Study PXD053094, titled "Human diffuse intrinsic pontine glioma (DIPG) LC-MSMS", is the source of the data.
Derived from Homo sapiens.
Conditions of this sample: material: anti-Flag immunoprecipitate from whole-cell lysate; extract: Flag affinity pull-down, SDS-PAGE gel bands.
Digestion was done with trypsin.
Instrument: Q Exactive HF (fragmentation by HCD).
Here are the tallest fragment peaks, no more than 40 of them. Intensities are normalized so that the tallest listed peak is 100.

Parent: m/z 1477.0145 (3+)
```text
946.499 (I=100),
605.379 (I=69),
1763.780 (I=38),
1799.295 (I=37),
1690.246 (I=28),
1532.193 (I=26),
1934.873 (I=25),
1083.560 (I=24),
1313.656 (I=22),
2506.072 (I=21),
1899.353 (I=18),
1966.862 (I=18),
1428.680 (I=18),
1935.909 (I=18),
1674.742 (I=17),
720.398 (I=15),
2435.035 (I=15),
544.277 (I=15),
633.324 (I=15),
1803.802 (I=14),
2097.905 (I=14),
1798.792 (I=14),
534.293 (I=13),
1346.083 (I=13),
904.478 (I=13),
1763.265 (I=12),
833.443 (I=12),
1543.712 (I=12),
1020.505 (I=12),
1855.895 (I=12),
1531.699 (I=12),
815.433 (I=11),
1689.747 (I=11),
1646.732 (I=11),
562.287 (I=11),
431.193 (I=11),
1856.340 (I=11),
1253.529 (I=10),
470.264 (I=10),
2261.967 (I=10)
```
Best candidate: YPTSIASLAFSNDGTTLAIASSYMYEMDDTEHPEDGIFIR
Reliability: 90%
Monoisotopic mass: 4428.0090 Da
Protein: Mitotic checkpoint protein BUB3 (BUB3, O43684)
Location: 275-314
Taxon: Homo sapiens
Residues the ladder does not order: Y1-I5, S7-L8, S11-D13, G14-I19, S21-Y23, T30-E31, P33-E34, G36-R40
Fragment ions: 431.193 (b4-H2O) | 470.264 (internal PTSIA) | 534.293 (a5) | 544.277 (b5-H2O) | 562.287 (b5) | 605.379 (y5) | 633.324 (b6) | 720.398 (y6) | 815.433 (b8-H2O) | 833.443 (b8) | 904.478 (b9) | 946.499 (y8) | 1083.560 (y9) | 1253.529 (y21++) | 1313.656 (y11) | 1428.680 (y12) | 1531.699 (y27++) | 1532.193 (y27++ M+1) | 1543.712 (y13) | 1674.742 (y14) | 1689.747 (y30++) | 1690.246 (y30++ M+1) | 1763.265 (y31++) | 1763.780 (y31++ M+1) | 1798.792 (y32++) | 1799.295 (y32++ M+1) | 1803.802 (y15) | 1966.862 (y16) | 2097.905 (y17) | 2435.035 (y20) | 2506.072 (y21)